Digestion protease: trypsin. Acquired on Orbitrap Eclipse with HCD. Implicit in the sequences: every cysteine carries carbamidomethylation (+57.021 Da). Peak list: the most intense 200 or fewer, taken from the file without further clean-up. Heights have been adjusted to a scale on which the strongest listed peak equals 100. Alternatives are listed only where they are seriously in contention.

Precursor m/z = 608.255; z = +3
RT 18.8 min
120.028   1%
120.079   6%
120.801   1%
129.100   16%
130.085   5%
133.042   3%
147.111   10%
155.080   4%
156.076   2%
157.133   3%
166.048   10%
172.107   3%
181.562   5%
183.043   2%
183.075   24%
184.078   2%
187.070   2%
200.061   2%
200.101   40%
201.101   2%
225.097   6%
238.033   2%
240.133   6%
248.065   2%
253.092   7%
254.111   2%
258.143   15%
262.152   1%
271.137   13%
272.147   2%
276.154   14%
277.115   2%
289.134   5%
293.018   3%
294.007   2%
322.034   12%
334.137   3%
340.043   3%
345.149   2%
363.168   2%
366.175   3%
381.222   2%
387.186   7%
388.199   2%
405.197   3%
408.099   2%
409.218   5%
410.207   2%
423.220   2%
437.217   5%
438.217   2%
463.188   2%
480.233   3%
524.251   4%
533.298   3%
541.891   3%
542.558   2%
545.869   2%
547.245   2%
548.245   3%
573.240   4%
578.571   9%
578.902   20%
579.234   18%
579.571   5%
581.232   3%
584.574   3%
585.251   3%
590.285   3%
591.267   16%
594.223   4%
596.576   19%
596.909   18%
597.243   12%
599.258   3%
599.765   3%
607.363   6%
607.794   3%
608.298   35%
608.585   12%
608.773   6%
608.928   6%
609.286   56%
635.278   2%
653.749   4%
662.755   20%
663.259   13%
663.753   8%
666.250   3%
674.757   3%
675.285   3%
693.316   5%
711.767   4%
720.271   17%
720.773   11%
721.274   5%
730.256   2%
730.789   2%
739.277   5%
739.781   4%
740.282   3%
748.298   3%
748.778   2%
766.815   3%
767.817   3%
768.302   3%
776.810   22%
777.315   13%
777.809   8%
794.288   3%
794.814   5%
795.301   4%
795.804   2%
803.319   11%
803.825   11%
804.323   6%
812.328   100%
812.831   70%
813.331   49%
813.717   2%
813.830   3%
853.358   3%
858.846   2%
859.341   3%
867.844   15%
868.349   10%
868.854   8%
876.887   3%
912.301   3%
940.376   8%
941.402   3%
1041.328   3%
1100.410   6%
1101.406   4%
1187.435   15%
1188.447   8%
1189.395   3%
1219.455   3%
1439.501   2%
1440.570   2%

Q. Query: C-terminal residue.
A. Lysine, written K.

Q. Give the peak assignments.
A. {"147.111": "y1 +K", "276.154": "y2 +E", "405.197": "y3 +E", "533.298": "y4 +K", "693.316": "y5 +C", "853.358": "y6 +C", "940.376": "y7 +S", "1100.410": "y8 +C", "1187.435": "y9 +S", "594.223": "y9^2+", "662.755": "y10^2+ +H", "1439.501": "y11 +D", "720.271": "y11^2+", "776.810": "y12^2+ +L", "812.328": "y13^2+ +A", "541.891": "y13^3+", "584.574": "y14^3+ +Q", "200.101": "b2 +AQ", "271.137": "b3 +A", "129.100": "y1-H2O", "130.085": "y1-NH3", "258.143": "y2-H2O", "387.186": "y3-H2O", "653.749": "y10-H2O^2+", "711.767": "y11-NH3^2+", "767.817": "y12-H2O^2+", "768.302": "y12-NH3^2+", "803.319": "y13-H2O^2+", "867.844": "y14-NH3^2+", "183.075": "b2-NH3", "254.111": "b3-NH3", "172.107": "a2", "225.097": "int. HS", "253.092": "int. DH", "289.134": "int. CK", "366.175": "int. LDH", "408.099": "int. CSC", "133.042": "imm(C(cam))", "184.078": "b2-NH3 isotope", "663.259": "y10^2+ isotope", "720.773": "y11^2+ isotope", "721.274": "y11^2+ 2nd isotope", "777.315": "y12^2+ isotope", "803.825": "y13-H2O^2+ isotope", "804.323": "y13-H2O^2+ 2nd isotope", "812.831": "y13^2+ isotope", "813.331": "y13^2+ 2nd isotope", "813.830": "y13^2+ 3rd isotope", "868.349": "y14-NH3^2+ isotope", "868.854": "y14-NH3^2+ 2nd isotope", "1101.406": "y8 isotope", "1188.447": "y9 isotope"}

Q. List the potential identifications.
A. AQALDHSCSCCKEEK
Posterior probability: 0.99
Could also be: none